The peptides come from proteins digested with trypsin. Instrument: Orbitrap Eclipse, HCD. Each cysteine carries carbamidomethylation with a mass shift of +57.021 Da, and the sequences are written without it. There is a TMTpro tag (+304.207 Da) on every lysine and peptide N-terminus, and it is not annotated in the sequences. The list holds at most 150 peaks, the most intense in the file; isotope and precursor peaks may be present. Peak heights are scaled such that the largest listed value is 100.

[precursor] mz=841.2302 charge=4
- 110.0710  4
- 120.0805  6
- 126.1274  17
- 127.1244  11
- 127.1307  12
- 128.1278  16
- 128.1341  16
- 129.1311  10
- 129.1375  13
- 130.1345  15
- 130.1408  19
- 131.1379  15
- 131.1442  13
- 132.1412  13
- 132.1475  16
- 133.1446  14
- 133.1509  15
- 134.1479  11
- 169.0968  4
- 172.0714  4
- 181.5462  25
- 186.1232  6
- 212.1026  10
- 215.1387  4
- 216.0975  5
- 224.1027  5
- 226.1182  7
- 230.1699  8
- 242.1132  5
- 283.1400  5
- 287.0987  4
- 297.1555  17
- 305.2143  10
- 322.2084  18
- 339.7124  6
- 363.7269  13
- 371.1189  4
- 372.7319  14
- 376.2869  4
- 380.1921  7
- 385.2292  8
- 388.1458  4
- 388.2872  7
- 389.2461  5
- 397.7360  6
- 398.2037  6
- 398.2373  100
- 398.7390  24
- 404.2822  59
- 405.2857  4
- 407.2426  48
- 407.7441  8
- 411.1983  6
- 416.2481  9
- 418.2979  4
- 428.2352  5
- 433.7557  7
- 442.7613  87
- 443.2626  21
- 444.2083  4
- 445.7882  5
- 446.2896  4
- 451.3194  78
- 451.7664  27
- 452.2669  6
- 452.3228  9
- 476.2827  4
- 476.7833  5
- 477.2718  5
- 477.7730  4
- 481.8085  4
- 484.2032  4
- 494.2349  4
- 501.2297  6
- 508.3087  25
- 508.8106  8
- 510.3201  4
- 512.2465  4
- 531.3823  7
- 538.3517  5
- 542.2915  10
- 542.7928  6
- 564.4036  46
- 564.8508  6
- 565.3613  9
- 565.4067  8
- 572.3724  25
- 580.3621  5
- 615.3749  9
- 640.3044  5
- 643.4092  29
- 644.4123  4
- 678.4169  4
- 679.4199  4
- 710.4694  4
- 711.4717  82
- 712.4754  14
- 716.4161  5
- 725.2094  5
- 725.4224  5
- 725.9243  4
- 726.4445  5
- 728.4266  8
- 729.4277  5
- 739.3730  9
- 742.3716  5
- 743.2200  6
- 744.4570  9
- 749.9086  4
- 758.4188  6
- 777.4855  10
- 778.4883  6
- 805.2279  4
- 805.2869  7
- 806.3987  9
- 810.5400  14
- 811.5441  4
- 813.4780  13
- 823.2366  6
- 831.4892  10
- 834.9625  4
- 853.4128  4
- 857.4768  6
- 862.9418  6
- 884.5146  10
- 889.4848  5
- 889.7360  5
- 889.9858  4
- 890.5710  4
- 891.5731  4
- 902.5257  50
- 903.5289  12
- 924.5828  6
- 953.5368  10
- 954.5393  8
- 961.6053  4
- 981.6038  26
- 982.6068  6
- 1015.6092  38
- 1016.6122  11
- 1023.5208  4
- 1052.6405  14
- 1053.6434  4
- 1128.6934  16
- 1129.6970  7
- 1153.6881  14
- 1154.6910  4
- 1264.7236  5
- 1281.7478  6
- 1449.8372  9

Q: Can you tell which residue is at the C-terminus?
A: K, lysine.

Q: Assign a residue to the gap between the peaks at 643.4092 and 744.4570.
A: The two peaks differ by 101.0478; this matches threonine (T), residue mass 101.0477.

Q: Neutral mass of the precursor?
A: It comes to 3360.892 Da, via (m/z − 1.00728) × 4.

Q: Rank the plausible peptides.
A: VPAATSAIITNDGIGINPAQTAGNVFLK
Reliability: secure
Competing matches: none found

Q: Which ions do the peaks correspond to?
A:
y1 451.3194
y2 564.4036
y3 711.4717
y4 810.5400
y5 924.5828
y6 981.6038
y7 1052.6405
y8 1153.6881
y9 1281.7478
y11 1449.8372
y11^2 725.4224
b1 404.2822
b3 572.3724
b4 643.4092
b5 744.4570
b6 831.4892
b7 902.5257
b8 1015.6092
b9 1128.6934
y9-17 1264.7236
y11-18^2 716.4161
b5-18 726.4445
b6-18 813.4780
b7-18 884.5146
a1 376.2869
internal PA 169.0968
internal GN 172.0714
internal NP 212.1026
internal IT 215.1387
internal TN 216.0975
internal NPA 283.1400
internal NDG 287.0987
internal PAQ 297.1555
internal TNDG 388.1458
internal PAQT 398.2037
internal IGIN 398.2373
internal NPAQ 411.1983
internal ITND 444.2083
imm. F 120.0805
cleaved tag 305.2143
tag reporter 126.1274
tag reporter 127.1244
tag reporter 127.1307
tag reporter 128.1278
tag reporter 128.1341
tag reporter 129.1311
tag reporter 129.1375
tag reporter 130.1345
tag reporter 130.1408
tag reporter 131.1379
tag reporter 131.1442
tag reporter 132.1412
tag reporter 132.1475
tag reporter 133.1446
tag reporter 133.1509
tag reporter 134.1479
b1 13C 405.2857
y1 13C 452.3228
y2 13C 565.4067
b4 13C 644.4123
y3 13C 712.4754
y11^2 13C 725.9243
y4 13C 811.5441
b7 13C 903.5289
y6 13C 982.6068
b8 13C 1016.6122
y7 13C 1053.6434
b9 13C 1129.6970
y8 13C 1154.6910